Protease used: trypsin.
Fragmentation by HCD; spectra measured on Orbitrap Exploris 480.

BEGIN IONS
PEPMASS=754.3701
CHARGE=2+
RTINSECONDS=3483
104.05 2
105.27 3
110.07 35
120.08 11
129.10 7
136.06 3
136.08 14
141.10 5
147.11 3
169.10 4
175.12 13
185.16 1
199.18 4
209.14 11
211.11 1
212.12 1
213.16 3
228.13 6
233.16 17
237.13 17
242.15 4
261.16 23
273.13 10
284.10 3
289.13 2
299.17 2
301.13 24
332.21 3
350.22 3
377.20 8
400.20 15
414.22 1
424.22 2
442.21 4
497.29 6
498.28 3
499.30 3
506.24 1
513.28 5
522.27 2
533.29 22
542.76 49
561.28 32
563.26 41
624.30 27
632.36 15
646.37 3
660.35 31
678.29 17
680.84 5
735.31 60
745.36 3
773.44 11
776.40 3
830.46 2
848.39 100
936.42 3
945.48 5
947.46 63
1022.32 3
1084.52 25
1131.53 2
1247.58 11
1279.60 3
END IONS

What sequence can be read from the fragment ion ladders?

The neutral mass calculated from the precursor m/z 754.3701 and charge 2+ is 1506.726 Da.

y ladder from the C-terminus, baseline water + proton = 19.018:
y1 175.12: +156.10 = R
y3 377.20: +202.08 = tentatively A + M, or C + V, or T + T, order unknown
y4 506.24: +129.04 = E
y5 563.26: +57.02 = G
y6 678.29: +115.03 = a gap consistent with D
y7 735.31: +57.02 = G
y8 848.39: +113.08 = L/I
y9 947.46: +99.07 = V
y10 1084.52: +137.06 = H
y11 1247.58: +163.06 = Y
End of the y ladder to MH+: 260.15 = tentatively F + L/I, order unknown

Take a proton (1.007) as the start and read the b series from the N-terminus:
b2 261.16: +260.15 = tentatively F + L/I, order unknown
b3 424.22: +163.06 = Y
b4 561.28: +137.06 = H
b5 660.35: +99.07 = V
b6 773.44: +113.09 = L/I
b7 830.46: +57.02 = G
b8 945.48: +115.02 = a gap consistent with D

Combined: [260.15 Da]YHVLG[115.02 Da]GE[202.08 Da]R. These steps give only the mass of each gap. L is written for L/I.

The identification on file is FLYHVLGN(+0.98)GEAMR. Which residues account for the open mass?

FL weighs 260.152, for the gap of 260.15.
N(+0.98) weighs 115.027, for the gap of 115.02.
AM weighs 202.078, for the gap of 202.08.
The whole peptide comes to 1506.729 Da, against 1506.726 measured.

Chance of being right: 0.99
Peak labels: y1 +R at 175.12, y3 +AM at 377.20, y4 +E at 506.24, y5 +G at 563.26, y6 +N(+0.98) at 678.29, y7 +G at 735.31, y8 +L at 848.39, y9 +V at 947.46, y10 +H at 1084.52, y10 2+ at 542.76, y11 +Y at 1247.58, y11 2+ at 624.30, y12 2+ +L at 680.84, b2 +FL at 261.16, b3 +Y at 424.22, b4 +H at 561.28, b5 +V at 660.35, b6 +L at 773.44, b7 +G at 830.46, b8 +N(+0.98) at 945.48, y2-NH3 at 289.13, a2 at 233.16, a4 at 533.29, a5 at 632.36, precursor-H2O 2+ at 745.36, int. VL-CO at 185.16, int. HV-CO at 209.14, int. VL at 213.16, int. HV at 237.13, int. YH-CO at 273.13, int. YH at 301.13, int. HVL at 350.22, int. YHV at 400.20, int. LYH at 414.22, int. LYHV at 513.28, M immonium at 104.05, H immonium at 110.07, F immonium at 120.08, Y immonium at 136.08